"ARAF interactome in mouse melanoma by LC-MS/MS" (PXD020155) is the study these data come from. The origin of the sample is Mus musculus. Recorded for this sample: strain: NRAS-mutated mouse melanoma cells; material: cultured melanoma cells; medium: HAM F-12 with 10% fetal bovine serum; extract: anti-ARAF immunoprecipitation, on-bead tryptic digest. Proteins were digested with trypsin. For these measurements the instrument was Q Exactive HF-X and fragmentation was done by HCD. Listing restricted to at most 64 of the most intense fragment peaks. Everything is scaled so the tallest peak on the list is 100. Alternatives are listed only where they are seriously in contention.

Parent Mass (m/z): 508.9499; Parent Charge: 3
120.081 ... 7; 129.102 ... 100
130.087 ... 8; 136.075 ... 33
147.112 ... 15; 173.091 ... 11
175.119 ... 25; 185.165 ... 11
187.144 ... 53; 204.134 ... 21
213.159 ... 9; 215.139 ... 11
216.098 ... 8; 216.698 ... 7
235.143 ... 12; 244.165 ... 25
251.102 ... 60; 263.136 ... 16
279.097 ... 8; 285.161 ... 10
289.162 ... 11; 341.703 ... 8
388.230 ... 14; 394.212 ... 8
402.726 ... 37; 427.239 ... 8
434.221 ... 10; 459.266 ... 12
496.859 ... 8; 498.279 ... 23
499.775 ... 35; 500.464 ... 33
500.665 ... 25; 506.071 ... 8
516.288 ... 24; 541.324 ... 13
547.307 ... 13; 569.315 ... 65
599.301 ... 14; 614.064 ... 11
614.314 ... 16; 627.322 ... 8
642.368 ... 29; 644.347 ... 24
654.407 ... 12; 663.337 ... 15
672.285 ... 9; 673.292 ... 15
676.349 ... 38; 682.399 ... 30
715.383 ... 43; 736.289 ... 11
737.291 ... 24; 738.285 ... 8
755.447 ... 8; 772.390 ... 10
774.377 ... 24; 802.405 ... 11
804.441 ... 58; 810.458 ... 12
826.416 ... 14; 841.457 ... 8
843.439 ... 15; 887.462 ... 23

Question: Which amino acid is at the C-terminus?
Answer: Arginine, symbol R.

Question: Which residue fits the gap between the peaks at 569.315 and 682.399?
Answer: The distance between the peaks is 113.084, which fits the residue mass of leucine or isoleucine (L/I), 113.084.

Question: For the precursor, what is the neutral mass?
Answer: With 1.00728 as the proton mass, (m/z − 1.00728) × 3 = 1523.828 Da.

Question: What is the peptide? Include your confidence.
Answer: ARAQAALQAQQVNR
Confidence in the match: 99%
Other candidates: none close

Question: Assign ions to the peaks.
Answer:
- y1, 175.119
- y2, 289.162
- y3, 388.230
- y4, 516.288
- y5, 644.347
- y6, 715.383
- y7, 843.439
- b4, 427.239
- b5, 498.279
- b6, 569.315
- b6^2, 285.161
- b7, 682.399
- b7^2, 341.703
- b8, 810.458
- y5-17, 627.322
- y7-17, 826.416
- a6, 541.324
- a7, 654.407
Further peaks fit a co-eluting peptide: TLKEITEGK, charge 2, m/z 509.79; its peaks: y1 147.112, y2 204.134, b2 215.139, y4 434.221, y5 547.307, y6 676.349, y7 804.441